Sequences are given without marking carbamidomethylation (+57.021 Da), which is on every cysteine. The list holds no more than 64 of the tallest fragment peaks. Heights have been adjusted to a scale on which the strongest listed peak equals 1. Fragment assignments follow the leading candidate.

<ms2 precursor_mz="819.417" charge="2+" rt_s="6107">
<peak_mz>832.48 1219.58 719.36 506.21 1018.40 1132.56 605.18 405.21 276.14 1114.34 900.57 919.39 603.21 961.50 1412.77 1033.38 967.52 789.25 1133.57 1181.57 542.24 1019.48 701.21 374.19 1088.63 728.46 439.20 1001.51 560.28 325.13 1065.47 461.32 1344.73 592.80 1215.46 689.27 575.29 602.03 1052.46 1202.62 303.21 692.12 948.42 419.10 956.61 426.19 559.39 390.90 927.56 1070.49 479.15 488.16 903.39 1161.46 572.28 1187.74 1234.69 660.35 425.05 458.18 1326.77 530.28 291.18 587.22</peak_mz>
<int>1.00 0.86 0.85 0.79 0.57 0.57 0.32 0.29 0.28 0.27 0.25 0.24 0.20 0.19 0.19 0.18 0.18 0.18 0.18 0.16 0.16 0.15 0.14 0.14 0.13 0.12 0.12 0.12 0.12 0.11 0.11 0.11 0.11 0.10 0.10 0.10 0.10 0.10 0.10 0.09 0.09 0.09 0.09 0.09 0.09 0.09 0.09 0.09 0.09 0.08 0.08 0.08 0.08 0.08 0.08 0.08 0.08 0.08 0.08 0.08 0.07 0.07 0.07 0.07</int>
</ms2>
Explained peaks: {"y2": 276.14, "y3": 405.21, "b4": 419.10, "b5-H2O or y4-H2O": 488.16, "y4 or b5": 506.21, "y5-H2O": 587.22, "b6-NH3": 603.21, "y5": 605.18, "b7-NH3": 660.35, "y6": 719.36, "b8-NH3": 789.25, "y7": 832.48, "b9": 919.39, "y8": 961.50, "y9-NH3": 1001.51, "y9": 1018.40, "y9+i": 1019.48, "b10": 1033.38, "y10": 1132.56, "y10+i": 1133.57, "y11": 1219.58}
Interpretation: ALAYSNGELNVTETR
Confidence: 0.99
Modified residues: none | Formula: C69H112N20O26 | Calculated monoisotopic mass: 1636.8057 Da | Explained intensity: 61% | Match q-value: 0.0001 | Observed mass: 1636.819 Da | Residues the ladder does not order: A1-Y4, V11-T12, T14-R15

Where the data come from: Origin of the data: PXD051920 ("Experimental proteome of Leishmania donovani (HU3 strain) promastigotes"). The material is from Leishmania donovani. The sample: strain: HU3; material: promastigote cells; time: mid-logarithmic growth phase; medium: RPMI with 10% fetal bovine serum and hemin. For digestion, trypsin was used. Data were collected on LTQ Orbitrap Velos. Fragment tolerance: 0.5 m/z.